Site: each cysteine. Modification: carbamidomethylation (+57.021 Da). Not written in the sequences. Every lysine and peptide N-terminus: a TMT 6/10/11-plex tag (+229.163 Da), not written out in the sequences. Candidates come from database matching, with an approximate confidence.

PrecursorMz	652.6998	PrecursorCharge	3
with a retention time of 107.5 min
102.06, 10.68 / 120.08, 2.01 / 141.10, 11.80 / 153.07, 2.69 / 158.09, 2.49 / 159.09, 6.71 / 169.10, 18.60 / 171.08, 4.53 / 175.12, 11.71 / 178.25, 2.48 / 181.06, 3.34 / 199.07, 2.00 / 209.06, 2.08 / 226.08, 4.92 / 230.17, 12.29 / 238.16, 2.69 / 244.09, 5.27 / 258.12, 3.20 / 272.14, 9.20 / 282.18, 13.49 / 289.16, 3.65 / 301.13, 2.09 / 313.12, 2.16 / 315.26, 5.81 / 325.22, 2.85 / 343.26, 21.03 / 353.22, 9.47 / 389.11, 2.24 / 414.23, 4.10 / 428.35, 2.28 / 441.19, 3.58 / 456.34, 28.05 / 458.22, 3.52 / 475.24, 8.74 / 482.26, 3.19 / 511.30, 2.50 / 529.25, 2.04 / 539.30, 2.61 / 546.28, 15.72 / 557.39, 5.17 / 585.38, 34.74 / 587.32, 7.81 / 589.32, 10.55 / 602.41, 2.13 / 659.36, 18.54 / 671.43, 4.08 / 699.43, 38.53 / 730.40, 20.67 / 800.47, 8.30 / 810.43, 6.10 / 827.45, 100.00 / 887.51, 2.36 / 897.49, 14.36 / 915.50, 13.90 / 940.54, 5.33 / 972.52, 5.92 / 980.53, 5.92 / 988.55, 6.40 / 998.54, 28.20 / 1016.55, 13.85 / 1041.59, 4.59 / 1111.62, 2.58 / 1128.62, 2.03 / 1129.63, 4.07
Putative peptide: ILENESTLPALAWNR [confident, 99%]
Theoretical neutral mass: 1955.0679 Da
Explained intensity: 87%
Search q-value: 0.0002
Organism: Desulfitobacterium hafniense
Peak assignments:
| m/z | ion |
|---|---|
| 175.12 | y1 |
| 289.16 | y2 |
| 475.24 | y3 |
| 546.28 | y4 |
| 659.36 | y5 |
| 730.40 | y6 |
| 827.45 | y7 |
| 414.23 | y7^2 |
| 940.54 | y8 |
| 1041.59 | y9 |
| 1128.62 | y10 |
| 343.26 | b1 |
| 456.34 | b2 |
| 585.38 | b3 |
| 699.43 | b4 |
| 915.50 | b6 |
| 1016.55 | b7 |
| 1129.63 | b8 |
| 158.09 | y1-NH3 |
| 272.14 | y2-NH3 |
| 458.22 | y3-NH3 |
| 529.25 | y4-NH3 |
| 810.43 | y7-NH3 |
| 897.49 | b6-H2O |
| 998.54 | b7-H2O |
| 1111.62 | b8-H2O |
| 315.26 | a1 |
| 428.35 | a2 |
| 557.39 | a3 |
| 671.43 | a4 |
| 887.51 | a6 |
| 988.55 | a7 |
| 141.10 | int PA-CO |
| 169.10 | int PA |
| 226.08 | int EN-H2O |
| 244.09 | int EN |
| 258.12 | int AW |
| 282.18 | int LPA |
| 301.13 | int WN |
| 353.22 | int PALA |
| 539.30 | int PALAW |
| 102.06 | immonium E |
| 159.09 | immonium W |
| 230.17 | intact tag |

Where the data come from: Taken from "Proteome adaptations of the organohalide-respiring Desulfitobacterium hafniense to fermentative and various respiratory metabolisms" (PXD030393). Organism: Desulfitobacterium hafniense DCB-2. Conditions of this sample: strain: DCB-2; material: cells; extract: OFF-Gel peptide fraction; fraction: 02. The protein sample was treated with trypsin for digestion. Instrument = Orbitrap Fusion Lumos; fragmentation = HCD.